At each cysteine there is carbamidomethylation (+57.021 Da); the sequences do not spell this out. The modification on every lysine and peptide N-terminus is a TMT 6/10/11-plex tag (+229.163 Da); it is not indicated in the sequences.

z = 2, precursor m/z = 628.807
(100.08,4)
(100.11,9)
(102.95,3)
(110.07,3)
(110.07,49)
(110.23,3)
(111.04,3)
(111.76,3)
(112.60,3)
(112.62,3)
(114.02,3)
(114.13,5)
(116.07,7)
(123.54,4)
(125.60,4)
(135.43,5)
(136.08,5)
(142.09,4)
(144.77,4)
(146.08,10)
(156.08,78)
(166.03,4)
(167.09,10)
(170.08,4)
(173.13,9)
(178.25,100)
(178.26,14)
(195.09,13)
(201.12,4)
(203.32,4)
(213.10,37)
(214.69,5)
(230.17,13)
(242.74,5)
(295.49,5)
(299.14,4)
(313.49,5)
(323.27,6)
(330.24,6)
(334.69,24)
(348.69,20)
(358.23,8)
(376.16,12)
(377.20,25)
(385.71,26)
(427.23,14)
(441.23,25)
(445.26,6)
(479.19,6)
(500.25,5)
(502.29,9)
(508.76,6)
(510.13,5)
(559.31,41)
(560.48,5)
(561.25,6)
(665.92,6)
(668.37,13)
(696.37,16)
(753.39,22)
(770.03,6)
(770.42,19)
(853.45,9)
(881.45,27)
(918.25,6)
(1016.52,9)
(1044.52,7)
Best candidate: QSGGHGQYGH
P(correct): 99%
Next best: none close
Mods: only the fixed ones
Calculated mass: 1255.5897 Da
Explained intensity: 54%
Backbone bonds with an ion: 9 of 9
Species: Desulfitobacterium hafniense
Neutral mass: 1255.599 Da
Order not fixed by the main ion series: none
Peak identities: 156.08 = y1 | 110.07 = immonium H | 559.31 = b4 | 213.10 = y2 | 881.45 = b7 | 377.20 = b6²⁺ | 441.23 = b7²⁺ | 753.39 = b6 | 348.69 = b5²⁺ | 696.37 = b5 | 230.17 = tag ion | 668.37 = a5 | 195.09 = y2-H2O | 376.16 = y3 | 853.45 = a7 | 1016.52 = a8 | 502.29 = b3 | 358.23 = b1 | 1044.52 = b8 | 330.24 = a1 | 561.25 = y5 | 445.26 = b2 | 136.08 = immonium Y

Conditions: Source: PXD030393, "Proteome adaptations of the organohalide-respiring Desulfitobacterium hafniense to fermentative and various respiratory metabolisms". Sample organism: Desulfitobacterium hafniense DCB-2. Desulfitobacterium hafniense strain DCB-2 was grown in six conditions (pyruvate fermentation and five respiratory combinations of electron donors: pyruvate, lactate, H2; and acceptors: fumarate, the organohalide 3-chloro-4-hydroxyphenylacetate) to identify proteins linked to each energy metabolism. Triplicate cultures (18 samples) were split over two TMT10plex sets with a pooled bridge channel, each set fractionated into 12 OFF-Gel fractions. Recorded for this sample: strain: DCB-2; material: cells; extract: OFF-Gel peptide fraction; fraction: 10. Proteolytic enzyme: trypsin. MS/MS on Orbitrap Fusion Lumos, fragmentation by HCD.